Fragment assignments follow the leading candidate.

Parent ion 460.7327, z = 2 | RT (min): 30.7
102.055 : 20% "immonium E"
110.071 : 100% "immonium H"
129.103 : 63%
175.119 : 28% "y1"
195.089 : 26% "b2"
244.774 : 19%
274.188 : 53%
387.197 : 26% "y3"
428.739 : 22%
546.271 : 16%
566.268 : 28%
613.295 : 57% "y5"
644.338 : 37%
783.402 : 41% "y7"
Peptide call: HGLPEPDR - confident
Monoisotopic mass: 919.4512 Da
Precursor error: -0.4 ppm
Intensity explained: 56%
Backbone bonds with an ion: 5 of 7
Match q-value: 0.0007
Source protein: Brefeldin A-inhibited guanine nucleotide-exchange protein 2 (Arfgef2, A2A5R2)
Residues: 315-322
Species: Mus musculus
Precursor neutral mass: 919.451 Da
Stretches of unproven order: P4-E5, P6-D7

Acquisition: Sample origin: Mus musculus. Digestion: trypsin. MS2 spectra: HCD, acquired on Orbitrap Exploris 480.